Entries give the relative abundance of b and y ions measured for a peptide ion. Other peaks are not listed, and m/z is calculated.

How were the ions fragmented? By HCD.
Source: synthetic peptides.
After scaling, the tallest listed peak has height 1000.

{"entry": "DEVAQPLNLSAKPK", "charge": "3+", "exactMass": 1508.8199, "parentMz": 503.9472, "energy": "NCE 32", "msms": [[245.077, 1000, "b2"], [484.300, 710, "y9^2"], [967.594, 670, "y9"], [757.457, 370, "y7"], [530.330, 300, "y5"], [244.166, 280, "y2"], [344.145, 250, "b3"], [643.414, 130, "y6"], [583.848, 120, "y11^2"], [415.182, 100, "b4"], [543.241, 100, "b5"], [633.382, 100, "y12^2"], [870.541, 80, "y8"], [372.261, 70, "y3"], [443.298, 70, "y4"], [147.113, 60, "y1"], [548.330, 60, "y10^2"], [640.294, 30, "b6"], [435.774, 20, "y8^2"], [265.668, 10, "y5^2"], [379.232, 10, "y7^2"]]}

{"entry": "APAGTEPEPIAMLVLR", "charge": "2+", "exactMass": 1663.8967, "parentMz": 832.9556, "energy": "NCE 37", "msms": [[1138.665, 1000, "y10"], [912.570, 440, "y8"], [169.097, 250, "b2"], [1425.777, 140, "y13"], [1267.708, 130, "y11"], [1496.814, 130, "y14"], [175.119, 110, "y1"], [702.433, 90, "y6"], [1368.755, 70, "y12"], [240.134, 60, "b3"], [1041.613, 60, "y9"], [297.156, 50, "b4"], [631.396, 50, "y5"], [456.789, 40, "y8^2"], [500.355, 40, "y4"], [527.246, 40, "b6"], [288.203, 30, "y2"], [387.271, 30, "y3"], [398.203, 20, "b5"], [815.517, 20, "y7"]]}

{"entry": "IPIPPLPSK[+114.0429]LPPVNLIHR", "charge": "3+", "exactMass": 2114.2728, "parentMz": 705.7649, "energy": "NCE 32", "msms": [[945.563, 1000, "y8"], [473.285, 800, "y8^2"], [896.533, 760, "y15^2"], [848.510, 430, "y7"], [211.144, 320, "b2"], [631.418, 140, "b6"], [175.119, 130, "y1"], [652.389, 120, "y5"], [1058.647, 120, "y9"], [751.457, 90, "y6"], [1057.641, 90, "b9"], [425.262, 80, "y3"], [1170.724, 80, "b10"], [324.228, 70, "b3"], [742.938, 70, "y12^2"], [421.281, 50, "b4"], [424.759, 50, "y7^2"], [815.503, 50, "b8"], [848.007, 50, "y14^2"]]}